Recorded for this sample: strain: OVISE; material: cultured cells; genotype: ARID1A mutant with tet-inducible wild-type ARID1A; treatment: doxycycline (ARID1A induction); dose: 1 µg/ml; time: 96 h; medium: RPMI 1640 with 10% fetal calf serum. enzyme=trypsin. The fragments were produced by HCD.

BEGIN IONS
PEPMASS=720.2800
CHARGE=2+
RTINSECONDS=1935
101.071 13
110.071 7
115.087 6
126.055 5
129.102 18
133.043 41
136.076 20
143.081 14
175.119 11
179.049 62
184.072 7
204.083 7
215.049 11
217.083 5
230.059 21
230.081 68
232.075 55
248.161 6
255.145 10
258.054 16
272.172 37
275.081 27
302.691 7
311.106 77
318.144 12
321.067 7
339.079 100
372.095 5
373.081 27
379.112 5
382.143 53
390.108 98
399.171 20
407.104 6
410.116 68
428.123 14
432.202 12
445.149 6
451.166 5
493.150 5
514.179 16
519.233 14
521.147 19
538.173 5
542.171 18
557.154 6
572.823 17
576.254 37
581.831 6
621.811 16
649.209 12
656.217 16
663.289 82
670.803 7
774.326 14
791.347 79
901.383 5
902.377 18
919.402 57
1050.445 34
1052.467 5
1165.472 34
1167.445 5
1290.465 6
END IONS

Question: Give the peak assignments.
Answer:
b3 390.11
y6 663.29
y7 791.35
y8 919.40
a1 133.04
y5 576.25
y2 272.17
y9 1050.45
y10 1165.47
b3-NH3 373.08
b2 275.08
b4 521.15
y8-NH3 902.38
b2-NH3 258.05
y7-NH3 774.33
y4 519.23
imm Q 101.07
y3 432.20
b5 649.21
y1 175.12
y2-NH3 255.15
b3-H2O 372.10
a4 493.15

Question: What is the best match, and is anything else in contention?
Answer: C(cam)NDMQQSGSC(cam)PR, confident

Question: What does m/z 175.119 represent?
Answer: m/z 175.119 represents y1, namely the last residue (R), charge 1+.

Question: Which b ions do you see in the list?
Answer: b2, b3, b4 and b5.